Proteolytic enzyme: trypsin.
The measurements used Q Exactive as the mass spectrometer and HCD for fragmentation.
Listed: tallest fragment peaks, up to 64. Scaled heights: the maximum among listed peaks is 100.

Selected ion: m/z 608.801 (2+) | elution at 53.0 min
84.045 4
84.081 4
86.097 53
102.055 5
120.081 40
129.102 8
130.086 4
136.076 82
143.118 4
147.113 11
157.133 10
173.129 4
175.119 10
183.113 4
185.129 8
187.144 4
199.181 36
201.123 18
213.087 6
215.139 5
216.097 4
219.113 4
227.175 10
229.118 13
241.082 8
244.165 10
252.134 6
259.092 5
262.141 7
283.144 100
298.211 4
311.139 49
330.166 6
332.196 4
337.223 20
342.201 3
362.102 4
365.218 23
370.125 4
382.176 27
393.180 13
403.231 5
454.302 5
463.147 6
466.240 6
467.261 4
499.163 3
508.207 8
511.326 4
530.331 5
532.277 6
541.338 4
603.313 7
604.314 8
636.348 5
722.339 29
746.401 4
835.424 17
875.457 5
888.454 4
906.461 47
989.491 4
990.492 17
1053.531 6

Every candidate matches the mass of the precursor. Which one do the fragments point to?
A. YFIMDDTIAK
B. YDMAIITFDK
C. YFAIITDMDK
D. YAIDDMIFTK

C, namely YFAIITDMDK.

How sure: almost certain
What each peak is: 84.081 K-NH3 immonium; 86.097 L/I immonium; 120.081 F immonium; 129.102 y1-H2O; 130.086 y1-NH3; 136.076 Y immonium; 147.113 y1; 157.133 AI-CO internal; 185.129 AI internal; 187.144 IT-CO internal; 199.181 II-CO internal; 215.139 IT internal; 219.113 FA internal; 227.175 II internal; 262.141 y2; 283.144 a2; 298.211 AII internal; 311.139 b2; 330.166 ITD internal; 332.196 FAI internal; 362.102 DMD internal; 382.176 b3; 393.180 y3; 463.147 TDMD internal; 508.207 y4; 722.339 y6; 835.424 y7; 888.454 y8-H2O; 906.461 y8; 1053.531 y9